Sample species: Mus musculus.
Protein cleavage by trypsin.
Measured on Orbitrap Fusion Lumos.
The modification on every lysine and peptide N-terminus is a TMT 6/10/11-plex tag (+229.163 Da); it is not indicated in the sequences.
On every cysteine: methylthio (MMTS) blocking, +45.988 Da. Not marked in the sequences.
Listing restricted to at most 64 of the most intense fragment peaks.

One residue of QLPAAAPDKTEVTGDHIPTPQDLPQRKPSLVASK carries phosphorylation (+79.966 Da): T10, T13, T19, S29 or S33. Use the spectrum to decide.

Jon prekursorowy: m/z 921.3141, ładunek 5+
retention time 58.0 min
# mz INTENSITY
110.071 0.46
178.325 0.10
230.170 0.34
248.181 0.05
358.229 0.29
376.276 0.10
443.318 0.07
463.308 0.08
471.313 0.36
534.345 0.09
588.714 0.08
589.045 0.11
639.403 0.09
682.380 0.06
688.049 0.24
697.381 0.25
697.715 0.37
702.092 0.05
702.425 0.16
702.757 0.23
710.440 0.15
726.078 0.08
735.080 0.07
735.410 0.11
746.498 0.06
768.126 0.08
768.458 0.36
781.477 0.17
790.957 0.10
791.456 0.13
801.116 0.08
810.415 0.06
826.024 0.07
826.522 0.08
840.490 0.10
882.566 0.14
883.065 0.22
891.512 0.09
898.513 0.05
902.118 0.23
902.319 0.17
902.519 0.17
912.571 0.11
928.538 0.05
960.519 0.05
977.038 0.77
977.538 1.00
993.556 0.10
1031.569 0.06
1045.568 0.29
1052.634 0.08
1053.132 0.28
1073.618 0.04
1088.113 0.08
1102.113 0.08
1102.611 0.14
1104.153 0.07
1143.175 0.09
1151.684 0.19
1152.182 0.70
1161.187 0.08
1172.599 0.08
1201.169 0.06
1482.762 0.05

Site: S29. Peptide: QLPAAAPDKTEVTGDHIPTPQDLPQRKPS[+79.9663]LVASK. What is seen for y2 at 463.308, y3 at 534.345 and y5 at 746.498 fits S29 and does not fit S33. Agreement with b19(3+) at 801.116 and b19(2+) at 1201.169 is found for S29 but not for T19. Placement on S29 fits b16(3+) at 697.381, b15(2+) at 977.038 and b16(2+) at 1045.568; placement on T13 does not.

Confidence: high, 99%
Assigned peaks:
y1	376.276
y2	463.308
y3	534.345
y5	746.498
b1	358.229
b2	471.313
b4	639.403
b5	710.440
b6	781.477
b8	993.556
b11(2+)	790.957
b12(2+)	840.490
b15(2+)	977.038
b16(2+)	1045.568
b16(3+)	697.381
b17(2+)	1102.113
b17(3+)	735.080
b19(2+)	1201.169
b19(3+)	801.116
y7-H3PO4	912.571
y11-H3PO4(2+)	826.024
y12-H3PO4(2+)	882.566
y15-H3PO4(2+)	1052.634
y17-H3PO4(2+)	1151.684
a2	443.318
H immonium	110.071
whole tag	230.170
b16(3+)+i	697.715
b17(3+)+i	735.410
b11(2+)+i	791.456
y11-H3PO4(2+)+i	826.522
y12-H3PO4(2+)+i	883.065
b15(2+)+i	977.538
b17(2+)+i	1102.611